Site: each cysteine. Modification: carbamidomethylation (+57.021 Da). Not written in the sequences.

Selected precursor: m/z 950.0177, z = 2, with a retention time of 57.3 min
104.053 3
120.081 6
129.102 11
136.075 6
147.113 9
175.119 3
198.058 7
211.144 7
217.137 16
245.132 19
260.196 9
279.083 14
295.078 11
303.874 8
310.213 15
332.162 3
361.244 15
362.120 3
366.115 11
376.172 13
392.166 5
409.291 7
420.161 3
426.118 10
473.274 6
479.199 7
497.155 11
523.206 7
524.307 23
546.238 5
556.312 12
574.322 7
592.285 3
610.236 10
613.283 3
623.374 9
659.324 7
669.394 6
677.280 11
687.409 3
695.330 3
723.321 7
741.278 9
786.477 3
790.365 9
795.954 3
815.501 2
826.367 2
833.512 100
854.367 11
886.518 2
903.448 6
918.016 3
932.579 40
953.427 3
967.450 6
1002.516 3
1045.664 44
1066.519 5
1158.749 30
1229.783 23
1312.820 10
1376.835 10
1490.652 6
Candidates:
  MLMM[Oxidation]M[Oxidation]ALLVPLVYTIK (medium, 65%)
  MLM[Oxidation]MM[Oxidation]ALLVPLVYTIK (very low, 35%)
Too few site-determining ions to place the modification firmly.
Precursor neutral mass: 1898.021 Da
Labelled peaks for the leading candidate: 104.053 immonium M, 129.102 y(1)-H2O, 136.075 immonium Y, 147.113 y(1), 211.144 int. PL, 217.137 a(2), 245.132 b(2), 260.196 y(2), 279.083 int. MM[Oxidation], 295.078 int. M[Oxidation]M[Oxidation], 310.213 int. LVP, 332.162 int. M[Oxidation]AL, 361.244 y(3), 366.115 int. M[Oxidation]M[Oxidation]A, 376.172 b(3), 392.166 int. LMM[Oxidation], 426.118 int. MM[Oxidation]M[Oxidation], 473.274 int. PLVY, 479.199 int. M[Oxidation]M[Oxidation]AL, 497.155 int. MM[Oxidation]M[Oxidation]A, 523.206 b(4), 524.307 y(4), 574.322 int. PLVYT, 623.374 y(5), 677.280 b(6)-CH4SO, 687.409 int. PLVYTI, 741.278 b(6), 790.365 b(7)-CH4SO, 815.501 y(7)-H2O, 826.367 a(7), 833.512 y(7), 854.367 b(7), 903.448 b(8)-CH4SO, 918.016 parent-CH4SO++, 932.579 y(8), 967.450 b(8), 1002.516 b(9)-CH4SO, 1045.664 y(9), 1066.519 b(9), 1158.749 y(10), 1229.783 y(11), 1312.820 y(12)-CH4SO

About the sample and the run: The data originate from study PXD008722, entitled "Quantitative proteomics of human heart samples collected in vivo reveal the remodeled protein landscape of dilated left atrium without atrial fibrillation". Derived from Homo sapiens. Experimental condition: material: right atrium biopsy; clinical group: mitral valve regurgitation; fraction: 7. Peptides were generated by digestion with trypsin. Instrument: Q Exactive, HCD.